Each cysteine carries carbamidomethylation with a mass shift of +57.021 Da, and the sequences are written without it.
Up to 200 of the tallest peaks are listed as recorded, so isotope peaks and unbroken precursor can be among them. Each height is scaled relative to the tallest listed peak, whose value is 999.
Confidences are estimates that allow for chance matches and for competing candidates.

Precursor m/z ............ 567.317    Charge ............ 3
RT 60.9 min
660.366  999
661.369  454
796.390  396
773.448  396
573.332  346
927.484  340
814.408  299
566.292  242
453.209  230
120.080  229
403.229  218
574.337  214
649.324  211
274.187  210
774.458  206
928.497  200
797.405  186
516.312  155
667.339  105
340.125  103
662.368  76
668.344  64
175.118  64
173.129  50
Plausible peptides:
#1 DSHLITFLLSGIEVR	0.99
Formula: C77H126N20O23
Monoisotopic mass: 1698.9305 Da
Share of listed intensity explained: 89%
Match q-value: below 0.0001
Species: Nezara viridula
Order not shown by the fragments: D1-H3, I5-T6
Fragment assignments: 660.366 = y6 | 661.369 = y6 isotope | 796.390 = b7-H2O | 773.448 = y7 | 573.332 = y5 | 927.484 = b8 | 814.408 = b7 | 453.209 = b4 | 120.080 = imm. F | 403.229 = y3 | 574.337 = y5 isotope | 649.324 = b6-H2O | 274.187 = y2 | 774.458 = y7 isotope | 516.312 = y4 | 667.339 = b6 | 340.125 = b3 | 662.368 = y6 2nd isotope | 668.344 = b6 isotope | 175.118 = y1

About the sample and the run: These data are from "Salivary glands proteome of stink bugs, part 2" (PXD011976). This one is from Nezara viridula. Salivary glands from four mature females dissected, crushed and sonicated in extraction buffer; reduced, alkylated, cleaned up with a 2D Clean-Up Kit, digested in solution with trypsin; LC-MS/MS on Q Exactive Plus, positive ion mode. The sample: material: salivary glands; sex and stage: mature female; extract: soluble protein extract, trypsin digest. Cleaved with trypsin. Spectra from Q Exactive Plus.